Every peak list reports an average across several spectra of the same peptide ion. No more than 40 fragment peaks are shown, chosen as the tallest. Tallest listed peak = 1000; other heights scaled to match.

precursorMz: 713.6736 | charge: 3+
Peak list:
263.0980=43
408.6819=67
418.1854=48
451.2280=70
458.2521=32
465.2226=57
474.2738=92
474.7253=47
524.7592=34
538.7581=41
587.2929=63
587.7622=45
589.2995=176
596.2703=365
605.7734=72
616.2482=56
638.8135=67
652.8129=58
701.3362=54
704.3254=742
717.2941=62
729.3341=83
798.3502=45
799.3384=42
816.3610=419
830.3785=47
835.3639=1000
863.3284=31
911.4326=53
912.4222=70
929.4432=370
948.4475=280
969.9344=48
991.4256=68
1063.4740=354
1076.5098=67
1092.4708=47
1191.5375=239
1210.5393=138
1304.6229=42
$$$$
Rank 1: VTKEENDLFDIMDDWLR
Confidence: 99%
Other contenders: -
Mods: none
Molecular formula: C94H143N23O32S
Calculated monoisotopic mass: 2137.9990 Da
Intensity explained: 90%
Backbone bonds with an ion: 12 of 16
Assignments: 835.3639 y6+, 704.3254 y5+, 816.3610 b7+, 929.4432 b8+, 596.2703 b10++, 1063.4740 y8+, 948.4475 y7+, 1191.5375 b10+, 589.2995 y4+, 1210.5393 y9+, 474.2738 y3+, 605.7734 y9++, 912.4222 b8-NH3+, 408.6819 b7++, 1076.5098 b9+, 587.2929 b5+, 652.8129 b11++, 465.2226 b8++, 701.3362 b6+, 911.4326 b8-H2O+, 969.9344 y15++, 418.1854 y6++, 474.7253 y7++, 798.3502 b7-H2O+, 587.7622 b10-NH3++, 263.0980 FD internal, 1304.6229 b11+, 799.3384 b7-NH3+, 538.7581 b9++, 458.2521 b4+

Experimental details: Sample species: Zea mays. The technique used to fragment the peptides was CID.